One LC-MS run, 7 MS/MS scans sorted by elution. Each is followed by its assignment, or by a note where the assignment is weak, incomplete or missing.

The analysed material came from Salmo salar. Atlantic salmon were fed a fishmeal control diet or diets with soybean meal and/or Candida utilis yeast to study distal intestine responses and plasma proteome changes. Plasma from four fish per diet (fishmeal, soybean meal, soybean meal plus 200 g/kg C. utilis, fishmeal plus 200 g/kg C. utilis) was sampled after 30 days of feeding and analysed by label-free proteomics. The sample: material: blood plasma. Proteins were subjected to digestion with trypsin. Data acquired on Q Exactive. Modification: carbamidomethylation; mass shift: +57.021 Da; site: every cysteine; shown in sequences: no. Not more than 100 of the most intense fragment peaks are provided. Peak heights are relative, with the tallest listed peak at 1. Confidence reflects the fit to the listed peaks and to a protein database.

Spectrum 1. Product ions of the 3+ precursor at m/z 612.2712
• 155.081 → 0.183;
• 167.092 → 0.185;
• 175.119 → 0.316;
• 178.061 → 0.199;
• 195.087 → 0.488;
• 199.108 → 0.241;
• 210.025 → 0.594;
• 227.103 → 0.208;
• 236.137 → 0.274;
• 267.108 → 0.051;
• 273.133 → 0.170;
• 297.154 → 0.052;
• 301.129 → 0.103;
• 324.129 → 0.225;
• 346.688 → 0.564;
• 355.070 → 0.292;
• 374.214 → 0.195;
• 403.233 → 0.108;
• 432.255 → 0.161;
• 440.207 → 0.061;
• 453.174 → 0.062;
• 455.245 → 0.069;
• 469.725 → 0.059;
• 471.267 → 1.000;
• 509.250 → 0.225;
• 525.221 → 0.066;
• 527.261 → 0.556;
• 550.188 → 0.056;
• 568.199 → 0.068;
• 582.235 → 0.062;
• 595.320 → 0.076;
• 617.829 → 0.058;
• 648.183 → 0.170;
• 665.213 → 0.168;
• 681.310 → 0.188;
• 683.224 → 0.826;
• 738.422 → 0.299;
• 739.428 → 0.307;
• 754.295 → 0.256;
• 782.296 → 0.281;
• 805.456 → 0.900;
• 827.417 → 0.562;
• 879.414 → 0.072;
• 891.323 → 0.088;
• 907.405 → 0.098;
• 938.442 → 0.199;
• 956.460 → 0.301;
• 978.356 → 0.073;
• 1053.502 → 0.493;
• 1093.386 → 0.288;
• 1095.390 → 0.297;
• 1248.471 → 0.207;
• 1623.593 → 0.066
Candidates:
1) GHEEDDVPEFH(+15.99)SHGVK - very low
2) GHEEDDVPEFHSH(+15.99)GVK - very low
Assignments for the leading candidate:
167.092 → a2
195.087 → b2
324.129 → b3
453.174 → b4
469.725 → y8-18^2+
525.221 → internal-FH(+15.99)SH
527.261 → y9^2+
550.188 → b5-18
568.199 → b5
665.213 → b6-18
683.224 → b6
754.295 → a7
782.296 → b7
827.417 → y7
938.442 → y8-18
956.460 → y8
1053.502 → y9

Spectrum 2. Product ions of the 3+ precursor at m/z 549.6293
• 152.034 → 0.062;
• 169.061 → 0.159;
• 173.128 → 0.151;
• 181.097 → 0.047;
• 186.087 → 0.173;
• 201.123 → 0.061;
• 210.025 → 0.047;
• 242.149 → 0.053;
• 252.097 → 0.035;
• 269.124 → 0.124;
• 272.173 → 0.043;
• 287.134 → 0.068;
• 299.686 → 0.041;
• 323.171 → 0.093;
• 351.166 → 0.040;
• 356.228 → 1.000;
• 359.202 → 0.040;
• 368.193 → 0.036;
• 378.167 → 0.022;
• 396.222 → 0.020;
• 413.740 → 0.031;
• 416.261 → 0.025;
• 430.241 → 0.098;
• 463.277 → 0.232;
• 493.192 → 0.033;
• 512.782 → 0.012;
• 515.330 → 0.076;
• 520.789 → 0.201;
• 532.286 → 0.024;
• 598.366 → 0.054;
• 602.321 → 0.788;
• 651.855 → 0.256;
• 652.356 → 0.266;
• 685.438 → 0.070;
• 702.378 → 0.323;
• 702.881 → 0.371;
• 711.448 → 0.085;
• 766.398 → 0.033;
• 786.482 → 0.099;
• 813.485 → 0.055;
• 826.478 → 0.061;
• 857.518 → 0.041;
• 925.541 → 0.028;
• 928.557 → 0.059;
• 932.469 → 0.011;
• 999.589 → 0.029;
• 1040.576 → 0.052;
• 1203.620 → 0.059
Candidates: none found

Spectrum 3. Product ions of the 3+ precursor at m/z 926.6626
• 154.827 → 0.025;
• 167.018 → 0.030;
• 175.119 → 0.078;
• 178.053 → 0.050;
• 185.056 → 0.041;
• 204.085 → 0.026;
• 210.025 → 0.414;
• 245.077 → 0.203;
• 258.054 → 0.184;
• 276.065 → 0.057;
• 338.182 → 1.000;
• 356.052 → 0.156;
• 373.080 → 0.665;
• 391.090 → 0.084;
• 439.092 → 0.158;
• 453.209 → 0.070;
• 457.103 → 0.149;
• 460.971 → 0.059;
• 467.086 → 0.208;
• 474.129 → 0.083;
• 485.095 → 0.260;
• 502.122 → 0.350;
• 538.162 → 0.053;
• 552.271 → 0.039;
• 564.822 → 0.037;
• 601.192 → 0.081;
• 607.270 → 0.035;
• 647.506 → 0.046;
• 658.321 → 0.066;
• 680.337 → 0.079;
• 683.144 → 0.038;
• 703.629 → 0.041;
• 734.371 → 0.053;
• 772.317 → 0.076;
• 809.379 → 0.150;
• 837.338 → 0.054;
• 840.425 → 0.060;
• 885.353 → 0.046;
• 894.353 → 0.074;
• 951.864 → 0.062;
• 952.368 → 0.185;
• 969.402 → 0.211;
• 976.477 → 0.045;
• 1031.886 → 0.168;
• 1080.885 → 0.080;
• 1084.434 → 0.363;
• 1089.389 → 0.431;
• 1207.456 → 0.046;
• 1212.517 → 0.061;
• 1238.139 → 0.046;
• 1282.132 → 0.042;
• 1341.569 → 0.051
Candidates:
1) CN(-17.03)DEVDCDDESDEKDCEQVDYR - medium
Assignments:
175.119 → y1
245.077 → internal-DE
258.054 → b2
276.065 → internal-DC
338.182 → y2
356.052 → b3-17
373.080 → b3
391.090 → internal-DCD
453.209 → y3
474.129 → a4
485.095 → b4-17
502.122 → b4
552.271 → y4
601.192 → b5
680.337 → y5
772.317 → y12^2+
809.379 → y6
885.353 → y14-18^2+
894.353 → y14^2+
951.864 → y15^2+
969.402 → y7
1031.886 → y16^2+
1080.885 → y17-17^2+
1084.434 → y8
1089.389 → y17^2+
1212.517 → y9
1341.569 → y10

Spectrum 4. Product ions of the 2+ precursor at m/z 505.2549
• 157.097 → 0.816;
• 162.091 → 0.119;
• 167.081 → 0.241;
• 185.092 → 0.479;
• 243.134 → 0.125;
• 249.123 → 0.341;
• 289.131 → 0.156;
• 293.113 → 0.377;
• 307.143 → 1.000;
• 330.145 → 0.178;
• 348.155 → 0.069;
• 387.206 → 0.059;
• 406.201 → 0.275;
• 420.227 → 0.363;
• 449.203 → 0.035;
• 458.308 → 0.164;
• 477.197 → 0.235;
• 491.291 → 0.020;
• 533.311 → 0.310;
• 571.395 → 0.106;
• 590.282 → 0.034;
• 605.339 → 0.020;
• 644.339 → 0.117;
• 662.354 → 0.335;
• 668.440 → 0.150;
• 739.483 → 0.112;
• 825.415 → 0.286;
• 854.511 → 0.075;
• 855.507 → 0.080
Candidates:
1) (+26.02)-ASYELLCK - fairly high
Assignments:
157.097 → a2
167.081 → b2-18
185.092 → b2
243.134 → internal-EL
289.131 → y2-18
293.113 → internal-YE
307.143 → y2
330.145 → b3-18
348.155 → b3
387.206 → internal-LLC
420.227 → y3
449.203 → a4
477.197 → b4
533.311 → y4
590.282 → b5
644.339 → y5-18
662.354 → y5
825.415 → y6

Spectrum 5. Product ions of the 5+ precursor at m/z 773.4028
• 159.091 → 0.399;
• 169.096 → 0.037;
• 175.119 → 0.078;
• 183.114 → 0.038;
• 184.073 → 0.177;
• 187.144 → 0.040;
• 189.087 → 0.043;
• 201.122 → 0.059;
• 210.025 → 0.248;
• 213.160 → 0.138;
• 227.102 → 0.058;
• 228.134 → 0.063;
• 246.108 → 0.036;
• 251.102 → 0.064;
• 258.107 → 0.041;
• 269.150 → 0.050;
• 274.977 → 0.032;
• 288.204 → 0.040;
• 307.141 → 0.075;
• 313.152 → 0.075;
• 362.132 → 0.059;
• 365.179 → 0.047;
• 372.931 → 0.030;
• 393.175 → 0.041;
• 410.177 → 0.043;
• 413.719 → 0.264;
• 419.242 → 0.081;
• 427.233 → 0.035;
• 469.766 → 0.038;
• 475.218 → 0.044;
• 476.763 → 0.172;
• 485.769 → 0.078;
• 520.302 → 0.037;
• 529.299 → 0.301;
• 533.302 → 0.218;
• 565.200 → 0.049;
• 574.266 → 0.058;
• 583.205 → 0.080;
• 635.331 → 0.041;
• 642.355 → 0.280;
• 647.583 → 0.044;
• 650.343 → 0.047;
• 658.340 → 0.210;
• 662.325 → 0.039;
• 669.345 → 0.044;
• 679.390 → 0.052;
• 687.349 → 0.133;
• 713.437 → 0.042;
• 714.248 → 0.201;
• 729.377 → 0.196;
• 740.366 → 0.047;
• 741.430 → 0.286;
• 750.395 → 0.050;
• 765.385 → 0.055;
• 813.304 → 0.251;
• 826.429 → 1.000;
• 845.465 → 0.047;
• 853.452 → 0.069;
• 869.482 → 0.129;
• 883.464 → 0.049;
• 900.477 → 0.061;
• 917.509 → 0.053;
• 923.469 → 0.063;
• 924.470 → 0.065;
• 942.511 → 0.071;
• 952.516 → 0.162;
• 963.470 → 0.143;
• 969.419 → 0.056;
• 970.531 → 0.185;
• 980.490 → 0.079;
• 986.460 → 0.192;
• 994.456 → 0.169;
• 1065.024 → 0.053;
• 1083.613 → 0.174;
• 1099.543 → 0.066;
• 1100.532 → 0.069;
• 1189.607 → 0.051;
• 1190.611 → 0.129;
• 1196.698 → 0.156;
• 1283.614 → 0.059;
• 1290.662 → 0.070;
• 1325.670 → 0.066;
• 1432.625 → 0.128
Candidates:
1) GRIDTVVQTLLVEAEGTQETVSHNALLCPAEGPVEK isolated at M+2 - medium
2) GRIDTVVQTLLVEAEGTQETVSHN(+0.98)ALLCPAEGPVEK isolated at M+1 - very low
Assignments for the leading candidate:
169.096 → internal-PA
183.114 → internal-TV-18
201.122 → internal-TV
213.160 → internal-LV
228.134 → internal-VQ
258.107 → internal-QE
410.177 → internal-SHNA
413.719 → y8^2+
476.763 → b9-18^2+
485.769 → b9^2+
529.299 → y5
533.302 → b10-18^2+
642.355 → b6
658.340 → y6
729.377 → y7
741.430 → b7
826.429 → y8
869.482 → b8
883.464 → b17-17^2+
952.516 → b9-18
970.531 → b9
986.460 → y9
1083.613 → b10
1099.543 → y10
1196.698 → b11
1283.614 → y24^2+

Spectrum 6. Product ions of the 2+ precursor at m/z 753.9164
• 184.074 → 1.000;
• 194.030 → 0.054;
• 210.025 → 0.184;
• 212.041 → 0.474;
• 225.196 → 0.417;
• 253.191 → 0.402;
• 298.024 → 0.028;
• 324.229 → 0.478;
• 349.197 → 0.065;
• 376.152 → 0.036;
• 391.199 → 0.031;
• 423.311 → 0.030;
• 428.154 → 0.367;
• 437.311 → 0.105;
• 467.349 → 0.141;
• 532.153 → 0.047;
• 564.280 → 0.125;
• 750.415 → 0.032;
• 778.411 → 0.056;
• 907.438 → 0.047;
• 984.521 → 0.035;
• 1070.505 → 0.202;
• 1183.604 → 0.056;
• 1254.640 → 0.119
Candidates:
1) (+26.02)-LLALYETISQAMK - fairly high
Assignments:
225.196 → a2
253.191 → b2
324.229 → b3
437.311 → b4
564.280 → y5
778.411 → y7
1070.505 → y9
1183.604 → y10
1254.640 → y11

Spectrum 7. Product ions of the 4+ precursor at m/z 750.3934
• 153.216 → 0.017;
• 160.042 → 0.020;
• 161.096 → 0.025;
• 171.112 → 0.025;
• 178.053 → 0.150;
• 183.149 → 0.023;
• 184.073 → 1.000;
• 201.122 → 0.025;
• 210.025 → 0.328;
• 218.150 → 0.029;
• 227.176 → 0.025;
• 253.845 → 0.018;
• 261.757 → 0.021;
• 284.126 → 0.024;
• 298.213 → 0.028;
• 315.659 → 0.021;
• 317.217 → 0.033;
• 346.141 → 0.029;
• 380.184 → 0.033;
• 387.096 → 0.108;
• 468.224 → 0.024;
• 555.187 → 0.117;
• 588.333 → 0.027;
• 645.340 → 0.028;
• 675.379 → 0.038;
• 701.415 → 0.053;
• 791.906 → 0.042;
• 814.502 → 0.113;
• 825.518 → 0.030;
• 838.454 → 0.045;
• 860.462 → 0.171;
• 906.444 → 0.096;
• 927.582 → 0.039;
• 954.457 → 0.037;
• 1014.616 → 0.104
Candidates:
1) LGPFSNELDNPLREIDNVIGQLMNGLK isolated at M+2 - low
2) LGPFSN(+0.98)ELDNPLREIDNVIGQLMNGLK isolated at M+1 - very low
3) LGPFSNELDN(+0.98)PLREIDNVIGQLMNGLK isolated at M+1 - very low
Assignments for the leading candidate:
171.112 → b2
317.217 → y3
675.379 → y6
860.462 → y8
954.457 → b17-17^2+